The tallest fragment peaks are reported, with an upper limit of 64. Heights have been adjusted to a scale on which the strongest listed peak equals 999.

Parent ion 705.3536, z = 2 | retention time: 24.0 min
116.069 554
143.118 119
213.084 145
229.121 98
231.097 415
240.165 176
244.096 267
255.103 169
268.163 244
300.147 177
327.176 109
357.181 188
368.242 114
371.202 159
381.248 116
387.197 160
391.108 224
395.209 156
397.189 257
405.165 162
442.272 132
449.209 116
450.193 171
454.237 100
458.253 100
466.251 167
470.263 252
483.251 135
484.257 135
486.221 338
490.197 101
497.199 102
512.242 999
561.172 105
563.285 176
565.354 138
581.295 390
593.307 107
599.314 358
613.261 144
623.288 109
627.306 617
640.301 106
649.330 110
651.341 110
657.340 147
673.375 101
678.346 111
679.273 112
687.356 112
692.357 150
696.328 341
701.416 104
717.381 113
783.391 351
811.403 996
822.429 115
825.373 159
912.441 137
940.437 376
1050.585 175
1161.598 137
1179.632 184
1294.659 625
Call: LDAGLEPSPGLEDP
Assignment confidence: high, 99%
Mods: none | Monoisotopic mass: 1408.6722 Da | Mass error: +14.5 ppm | Bonds covered: 9 of 13 | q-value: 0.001 | Protein: Interleukin-21 receptor (IL21R, Q9HBE5) | Location: 404-417 | Organism: Homo sapiens | Neutral mass: 1408.693 Da | Order taken from the database: L1-D2, P7-S8, P9-L11
Fragment assignments:
116.069 554 y1
143.118 119 ?
213.084 145 y2-H2O
229.121 98 b2
231.097 415 y2
240.165 176 ?
244.096 267 DAG internal
255.103 169 ?
268.163 244 ?
300.147 177 b3
327.176 109 ?
357.181 188 b4
368.242 114 ?
371.202 159 AGLE internal
381.248 116 ?
387.197 160 ?
391.108 224 ?
395.209 156 ?
397.189 257 ?
405.165 162 ?
442.272 132 a5
449.209 116 ?
450.193 171 ?
454.237 100 ?
458.253 100 ?
466.251 167 ?
470.263 252 b5
483.251 135 ?
484.257 135 ?
486.221 338 ?
490.197 101 ?
497.199 102 ?
512.242 999 y5-H2O
561.172 105 ?
563.285 176 ?
565.354 138 ?
581.295 390 b6-H2O
593.307 107 ?
599.314 358 b6
613.261 144 ?
623.288 109 ?
627.306 617 y6
640.301 106 ?
649.330 110 ?
651.341 110 ?
657.340 147 ?
673.375 101 ?
678.346 111 b7-H2O
679.273 112 ?
687.356 112 ?
692.357 150 ?
696.328 341 precursor-H2O^2
701.416 104 ?
717.381 113 ?
783.391 351 b8
811.403 996 y8
822.429 115 ?
825.373 159 ?
912.441 137 ?
940.437 376 y9
1050.585 175 b11
1161.598 137 b12-H2O
1179.632 184 b12
1294.659 625 b13

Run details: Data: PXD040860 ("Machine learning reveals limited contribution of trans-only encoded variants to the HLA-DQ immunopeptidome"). Origin (species): Homo sapiens. Sample conditions: run type: fraction series; strain: IHW09075; material: HLA-homozygous B lymphoblastoid cells; medium: RPMI with 15% fetal bovine serum and sodium pyruvate; extract: HLA-DQ-bound peptides (SPVL3 antibody affinity eluate); fraction: RP-HPLC fraction 20. No protease digestion was performed before the peptides were measured. For these measurements the instrument was TripleTOF 5600.